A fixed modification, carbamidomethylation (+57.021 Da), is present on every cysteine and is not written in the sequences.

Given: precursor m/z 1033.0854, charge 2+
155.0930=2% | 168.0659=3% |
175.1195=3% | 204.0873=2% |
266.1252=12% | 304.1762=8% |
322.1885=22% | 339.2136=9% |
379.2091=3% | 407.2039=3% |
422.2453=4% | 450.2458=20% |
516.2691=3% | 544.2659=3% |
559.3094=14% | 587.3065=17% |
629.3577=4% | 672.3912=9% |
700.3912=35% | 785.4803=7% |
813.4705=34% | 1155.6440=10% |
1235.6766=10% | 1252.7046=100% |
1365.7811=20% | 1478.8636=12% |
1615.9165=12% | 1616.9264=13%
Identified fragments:
175.1195 → y1
1155.6440 → y10
1252.7046 → y11
1365.7811 → y12
1478.8636 → y13
1615.9165 → y14
322.1885 → b3
450.2458 → b4
587.3065 → b5
700.3912 → b6
813.4705 → b7
1235.6766 → y11-NH3
304.1762 → b3-H2O
559.3094 → a5
672.3912 → a6
785.4803 → a7
266.1252 → internal HQ
379.2091 → internal IHQ
516.2691 → internal IHQH
1616.9264 → y14 13C
Leading candidate: AIHQHLLPPVQQSLNTLR (0.90)
Modified residues: none
Error: -1.4 ppm
Matched intensity: 92%
From protein: Prominin-1 (Prom1, O54990)
Protein positions: 681-698
Protein's organism: Mus musculus
Observed mass: 2064.156 Da
Residues the ladder does not order: A1-H3, P9-L17

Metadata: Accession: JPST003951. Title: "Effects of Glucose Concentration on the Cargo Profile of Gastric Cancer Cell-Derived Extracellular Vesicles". The sample was obtained from Mus musculus. Experimental condition: strain: GAN-KP gastric cancer cells; material: extracellular vesicles from conditioned medium. Enzyme used for proteolysis: trypsin. Data acquired on Q Exactive.